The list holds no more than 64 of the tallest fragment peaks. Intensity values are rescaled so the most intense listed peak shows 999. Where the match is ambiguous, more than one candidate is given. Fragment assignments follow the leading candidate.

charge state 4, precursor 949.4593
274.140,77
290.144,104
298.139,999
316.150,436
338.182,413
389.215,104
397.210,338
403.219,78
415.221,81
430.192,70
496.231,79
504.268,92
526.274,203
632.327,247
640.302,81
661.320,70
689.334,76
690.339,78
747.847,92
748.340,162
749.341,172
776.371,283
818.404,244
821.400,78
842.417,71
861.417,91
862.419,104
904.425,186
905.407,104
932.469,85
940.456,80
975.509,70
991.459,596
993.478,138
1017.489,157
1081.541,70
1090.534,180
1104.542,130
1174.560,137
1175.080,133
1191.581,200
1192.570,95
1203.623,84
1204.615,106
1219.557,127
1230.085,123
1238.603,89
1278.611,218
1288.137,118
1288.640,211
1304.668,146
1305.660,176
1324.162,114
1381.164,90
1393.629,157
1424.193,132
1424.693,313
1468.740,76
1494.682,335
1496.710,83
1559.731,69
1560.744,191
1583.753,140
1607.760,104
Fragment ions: [(274.140, "SVS internal"), (290.144, "y2"), (298.139, "b3-H2O"), (316.150, "b3"), (389.215, "y3"), (397.210, "b4-H2O"), (415.221, "b4"), (496.231, "y8++"), (526.274, "y4"), (689.334, "y5"), (747.847, "y13++"), (776.371, "y6"), (904.425, "y7"), (991.459, "y8"), (993.478, "y27+++"), (1017.489, "y18++"), (1081.541, "y19++"), (1104.542, "y9"), (1174.560, "y21++"), (1191.581, "y10"), (1192.570, "b23-H2O++"), (1230.085, "y22-NH3++"), (1238.603, "y22++"), (1278.611, "y11"), (1288.137, "y23++"), (1288.640, "y23++ isotope"), (1393.629, "y12"), (1424.193, "y26++"), (1424.693, "y26++ isotope"), (1494.682, "y13"), (1607.760, "y14")]
Call: DLSVSSNNMSNAVQGEKPSELLTDSSISQSYHVDR (prob. 90%)
Modified residues: none; Molecular formula: C156H252N46O62S; Theoretical neutral mass: 3793.7701 Da; Precursor error: +10.0 ppm; Backbone bonds with an ion: 22 of 34; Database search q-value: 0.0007; Neutral mass: 3793.808 Da; Residues the ladder does not order: D1-S3, S5-N8, S10-A12, G15-E16, P18-L21, D34-R35

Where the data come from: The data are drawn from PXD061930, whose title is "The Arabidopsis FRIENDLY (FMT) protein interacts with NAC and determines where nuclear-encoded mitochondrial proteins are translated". The sample was sourced from Arabidopsis thaliana. Experimental condition: material: seedlings; time: 8 days growth, 6 h biotin labelling; medium: liquid medium; extract: streptavidin-purified biotinylated proteins, on-bead trypsin digest. Enzyme used for proteolysis: trypsin. Instrument | Q Exactive Plus.